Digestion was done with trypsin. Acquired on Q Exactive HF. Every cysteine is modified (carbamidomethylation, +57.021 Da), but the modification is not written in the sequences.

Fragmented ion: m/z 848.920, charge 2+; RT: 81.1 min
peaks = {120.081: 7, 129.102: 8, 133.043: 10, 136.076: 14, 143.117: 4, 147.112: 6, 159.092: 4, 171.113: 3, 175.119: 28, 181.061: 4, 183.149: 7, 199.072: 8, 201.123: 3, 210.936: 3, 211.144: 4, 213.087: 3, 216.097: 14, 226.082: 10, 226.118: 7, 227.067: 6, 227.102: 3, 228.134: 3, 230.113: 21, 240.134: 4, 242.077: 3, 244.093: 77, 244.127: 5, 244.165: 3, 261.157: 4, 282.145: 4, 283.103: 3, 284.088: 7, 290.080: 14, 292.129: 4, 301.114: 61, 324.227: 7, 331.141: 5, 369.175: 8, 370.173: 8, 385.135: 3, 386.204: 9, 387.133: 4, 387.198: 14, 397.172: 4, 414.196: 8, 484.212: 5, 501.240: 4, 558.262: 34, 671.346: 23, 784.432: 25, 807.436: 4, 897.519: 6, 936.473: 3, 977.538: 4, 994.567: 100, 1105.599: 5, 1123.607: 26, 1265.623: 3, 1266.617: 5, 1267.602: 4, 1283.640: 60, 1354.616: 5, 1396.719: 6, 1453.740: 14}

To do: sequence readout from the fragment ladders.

Precursor at m/z 848.920 and 2+, hence neutral mass 1695.825 Da.

y series (read from the C-terminus; start 19.018, water plus a proton):
y1 175.119: +156.101 = R
y3 387.198: +212.079 = a gap consistent with D + P
y4 501.240: +114.042 = N
y5 558.262: +57.022 = G
y6 671.346: +113.084 = L/I
y7 784.432: +113.086 = L/I
y8 897.519: +113.087 = L/I
y9 994.567: +97.048 = P
y10 1123.607: +129.040 = E
y11 1283.640: +160.033 = C(+57.02)
y12 1396.719: +113.079 = L/I
y13 1453.740: +57.021 = G
What remains between the final y ion and the whole peptide (MH+)? 243.09 = a gap consistent with D + Q, or E + N, or G + W

Start at 1.007 (a proton) and follow the b series from the N-terminus:
b2 244.093: +243.086 = a gap consistent with D + Q, or E + N, or G + W
b3 301.114: +57.021 = G
b4 414.196: +113.082 = L/I

From these steps alone: [243.086 Da]GLCEPLLLGN[212.079 Da]R. L stands for leucine or isoleucine, which have the same mass.

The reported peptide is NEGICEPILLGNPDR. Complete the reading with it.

243.086: NE, 243.086 by calculation
212.079: PD, 212.080 by calculation
Whole peptide: calculated 1695.825 Da, measured 1695.825.

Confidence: confident
Fragment ions: y1+ = 175.119 | y3+ = 387.198 | y4+ = 501.240 | y5+ = 558.262 | y6+ = 671.346 | y7+ = 784.432 | y8+ = 897.519 | y9+ = 994.567 | y10+ = 1123.607 | y11+ = 1283.640 | y12+ = 1396.719 | y13+ = 1453.740 | b2+ = 244.093 | b3+ = 301.114 | b4+ = 414.196 | y3-NH3+ = 370.173 | y4-NH3+ = 484.212 | y9-NH3+ = 977.538 | y10-H2O+ = 1105.599 | y11-H2O+ = 1265.623 | y11-NH3+ = 1266.617 | b2-H2O+ = 226.082 | b2-NH3+ = 227.067 | b3-H2O+ = 283.103 | b3-NH3+ = 284.088 | b4-NH3+ = 397.172 | a2+ = 216.097 | a4+ = 386.204 | int. GI-CO = 143.117 | int. GI = 171.113 | int. PI-CO = 183.149 | int. PI = 211.144 | int. PD = 213.087 | int. EP = 227.102 | int. CE = 290.080 | int. PIL = 324.227 | int. GIC = 331.141 | int. CEP = 387.133 | imm C(cam) = 133.043